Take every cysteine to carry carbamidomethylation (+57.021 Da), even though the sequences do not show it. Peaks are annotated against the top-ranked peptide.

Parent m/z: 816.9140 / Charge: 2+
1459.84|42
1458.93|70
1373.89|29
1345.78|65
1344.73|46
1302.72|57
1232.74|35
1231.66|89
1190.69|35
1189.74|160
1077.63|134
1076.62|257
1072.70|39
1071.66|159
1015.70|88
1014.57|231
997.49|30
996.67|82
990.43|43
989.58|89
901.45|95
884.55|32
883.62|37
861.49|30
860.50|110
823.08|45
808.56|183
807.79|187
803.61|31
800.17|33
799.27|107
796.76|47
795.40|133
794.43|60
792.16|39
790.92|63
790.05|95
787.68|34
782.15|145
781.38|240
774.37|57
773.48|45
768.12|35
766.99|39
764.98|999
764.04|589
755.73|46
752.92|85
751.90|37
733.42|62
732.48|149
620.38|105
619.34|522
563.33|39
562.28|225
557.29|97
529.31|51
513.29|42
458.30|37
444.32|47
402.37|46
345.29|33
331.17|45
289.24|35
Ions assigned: y2 (289.24), y3 (402.37), y4 (562.28), y5 (619.34), y6 (732.48), y7 (860.50), y8 (989.58), y9 (1076.62), y10 (1189.74), y11 (1302.72), y12 (1373.89), b3 (331.17), b4 (444.32), b5 (557.29), b7 (773.48), b8 (901.45), b9 (1014.57), b10 (1071.66), b11 (1231.66), b12 (1344.73), b8-H2O (883.62), b9-H2O (996.67), a5 (529.31), p-H2O++ (807.79), y4 isotope (563.33), y5 isotope (620.38), y6 isotope (733.42), y7 isotope (861.49), y8 isotope (990.43), b9 isotope (1015.70), b10 isotope (1072.70), y9 isotope (1077.63), y10 isotope (1190.69), b11 isotope (1232.74)
Interpretation: VCALLSEQIGCLNR
Conf.: 0.99
PTMs: only the fixed ones
Calculated mass: 1631.8123 Da
Precursor error: +0.7 ppm
Matched intensity: 50%
Bond coverage: 11 of 13
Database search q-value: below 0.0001
Neutral mass: 1631.813 Da
Stretches of unproven order: V1-C2, N13-R14

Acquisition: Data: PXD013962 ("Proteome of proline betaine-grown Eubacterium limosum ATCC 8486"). The sample was obtained from Eubacterium limosum. Sample details: strain: ATCC 8486; material: cells; medium: defined medium with 50 mM proline betaine; treatment: growth substrate proline betaine. enzyme=trypsin. Spectra from Orbitrap Fusion. Expect fragment mass errors of up to 0.5 m/z.